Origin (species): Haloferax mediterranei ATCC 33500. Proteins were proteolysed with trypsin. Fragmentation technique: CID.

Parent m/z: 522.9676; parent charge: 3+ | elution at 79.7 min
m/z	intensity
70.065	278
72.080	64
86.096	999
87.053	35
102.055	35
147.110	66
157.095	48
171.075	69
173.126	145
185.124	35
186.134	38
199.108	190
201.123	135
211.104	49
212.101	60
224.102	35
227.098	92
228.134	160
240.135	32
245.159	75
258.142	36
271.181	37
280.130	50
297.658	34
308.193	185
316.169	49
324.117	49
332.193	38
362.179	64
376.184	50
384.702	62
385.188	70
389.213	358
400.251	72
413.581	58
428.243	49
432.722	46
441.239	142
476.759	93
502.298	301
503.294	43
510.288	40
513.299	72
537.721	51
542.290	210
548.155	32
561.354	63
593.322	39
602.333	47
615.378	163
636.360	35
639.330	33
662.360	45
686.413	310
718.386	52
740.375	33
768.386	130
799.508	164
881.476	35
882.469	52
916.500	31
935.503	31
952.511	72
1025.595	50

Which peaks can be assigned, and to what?
immonium L/I at 86.096; y4 at 389.213; y7 at 686.413; y5 at 502.298; immonium P at 70.065; b5 at 542.290; y6(2+) at 308.193; y8 at 799.508; y6 at 615.378; b2 at 228.134; internal-SL-CO at 173.126; internal-SL at 201.123; b7 at 768.386; y8(2+) at 400.251; y10(2+) at 513.299; b9 at 952.511; internal-NP at 212.101; y14-H2O(2+) at 718.386; y10 at 1025.595; b2-NH3 at 211.104; b4 at 428.243; y3 at 332.193; y2-NH3 at 258.142; b8 at 881.476; immonium E at 102.055

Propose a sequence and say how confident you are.
LNSLNPELAILGGQK 0.99

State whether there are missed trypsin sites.
None.

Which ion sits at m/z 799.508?
You are looking at y8 at m/z 799.508, which corresponds to the last 8 residues (LAILGGQK), charge 1+.

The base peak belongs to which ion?
Ion: immonium L/I. m/z: 86.096. Corresponds to the immonium ion of leucine or isoleucine.

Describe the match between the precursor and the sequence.
theoretical_mz=522.9665; error=+2.1 ppm.